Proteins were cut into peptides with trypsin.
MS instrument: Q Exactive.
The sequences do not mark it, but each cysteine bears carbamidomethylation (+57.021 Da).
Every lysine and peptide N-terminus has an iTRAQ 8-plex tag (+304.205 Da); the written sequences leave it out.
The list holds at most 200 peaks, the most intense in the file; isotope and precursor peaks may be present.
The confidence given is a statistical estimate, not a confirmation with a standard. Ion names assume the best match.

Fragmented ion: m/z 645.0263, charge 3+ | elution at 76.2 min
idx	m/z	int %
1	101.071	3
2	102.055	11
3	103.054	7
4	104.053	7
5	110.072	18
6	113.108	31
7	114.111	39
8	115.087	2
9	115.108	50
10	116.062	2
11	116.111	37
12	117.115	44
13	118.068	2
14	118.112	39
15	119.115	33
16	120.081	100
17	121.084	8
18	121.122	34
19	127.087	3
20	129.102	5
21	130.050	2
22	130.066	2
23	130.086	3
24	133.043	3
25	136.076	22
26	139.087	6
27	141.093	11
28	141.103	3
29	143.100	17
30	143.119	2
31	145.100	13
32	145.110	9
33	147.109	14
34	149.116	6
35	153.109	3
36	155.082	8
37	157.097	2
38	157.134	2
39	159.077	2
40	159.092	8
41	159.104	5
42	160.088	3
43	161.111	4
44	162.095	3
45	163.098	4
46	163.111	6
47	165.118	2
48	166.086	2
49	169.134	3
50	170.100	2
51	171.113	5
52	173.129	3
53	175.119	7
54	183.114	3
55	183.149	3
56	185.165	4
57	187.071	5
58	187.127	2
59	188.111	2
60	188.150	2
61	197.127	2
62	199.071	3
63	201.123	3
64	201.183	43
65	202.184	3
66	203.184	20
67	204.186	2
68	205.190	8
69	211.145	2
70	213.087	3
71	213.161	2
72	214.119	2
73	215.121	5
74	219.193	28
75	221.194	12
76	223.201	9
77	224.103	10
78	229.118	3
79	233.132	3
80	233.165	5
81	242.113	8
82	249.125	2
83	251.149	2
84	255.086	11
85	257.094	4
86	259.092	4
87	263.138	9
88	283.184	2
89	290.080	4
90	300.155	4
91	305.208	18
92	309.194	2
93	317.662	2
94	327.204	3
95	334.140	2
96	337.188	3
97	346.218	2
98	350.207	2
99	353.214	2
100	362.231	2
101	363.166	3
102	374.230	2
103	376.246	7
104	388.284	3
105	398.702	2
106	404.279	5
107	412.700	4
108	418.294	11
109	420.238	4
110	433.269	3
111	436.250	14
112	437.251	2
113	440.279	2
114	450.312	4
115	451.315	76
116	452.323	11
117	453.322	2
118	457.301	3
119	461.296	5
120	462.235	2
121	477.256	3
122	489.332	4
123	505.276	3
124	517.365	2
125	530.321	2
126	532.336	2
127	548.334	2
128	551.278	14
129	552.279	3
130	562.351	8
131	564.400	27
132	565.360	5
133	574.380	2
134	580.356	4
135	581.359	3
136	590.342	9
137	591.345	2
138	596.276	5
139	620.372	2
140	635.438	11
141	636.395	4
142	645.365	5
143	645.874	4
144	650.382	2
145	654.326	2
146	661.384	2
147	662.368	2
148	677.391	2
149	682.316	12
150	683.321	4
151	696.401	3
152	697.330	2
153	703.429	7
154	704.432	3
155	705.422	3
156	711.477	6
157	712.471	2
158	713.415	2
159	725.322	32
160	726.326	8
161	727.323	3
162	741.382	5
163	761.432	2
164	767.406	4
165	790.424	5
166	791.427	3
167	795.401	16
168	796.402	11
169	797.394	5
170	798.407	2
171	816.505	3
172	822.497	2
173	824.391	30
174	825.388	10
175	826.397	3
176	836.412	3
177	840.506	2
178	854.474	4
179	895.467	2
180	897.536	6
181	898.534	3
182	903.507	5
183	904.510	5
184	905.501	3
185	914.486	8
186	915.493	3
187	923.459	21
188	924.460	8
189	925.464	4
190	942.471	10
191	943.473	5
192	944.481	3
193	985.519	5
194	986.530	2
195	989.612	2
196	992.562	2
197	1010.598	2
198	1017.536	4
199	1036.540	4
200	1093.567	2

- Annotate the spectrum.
  451.315 = y(1) +K, 564.400 = y(2) +L, 840.506 = y(4) +EF, 897.536 = y(5) +G, 436.250 = b(1) +M, 596.276 = b(2) +C, 725.322 = b(3) +E, 824.391 = b(4) +V, 923.459 = b(5) +V, 1036.540 = b(6) +L, 1093.567 = b(7) +G, 822.497 = y(4)-H2O, 697.330 = a(3), 895.467 = a(5), 300.155 = internal LGE, 334.140 = internal GEF, 102.055 = immonium E, 104.053 = immonium M, 133.043 = immonium C(cam), 305.208 = whole tag, 113.108 = reporter, 114.111 = reporter, 115.108 = reporter, 116.111 = reporter, 117.115 = reporter, 118.112 = reporter, 119.115 = reporter, 121.122 = reporter, 437.251 = b(1) 13C, 726.326 = b(3) 13C, 727.323 = b(3) 13C2, 825.388 = b(4) 13C, 826.397 = b(4) 13C2, 898.534 = y(5) 13C, 924.460 = b(5) 13C, 925.464 = b(5) 13C2

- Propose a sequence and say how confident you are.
  MCEVVLGEFLK - 99%

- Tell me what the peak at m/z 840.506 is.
  mz=840.506; ion=y(4); description=the last 4 residues (EFLK), charge 1+

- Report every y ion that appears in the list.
  y1, y2, y4 and y5.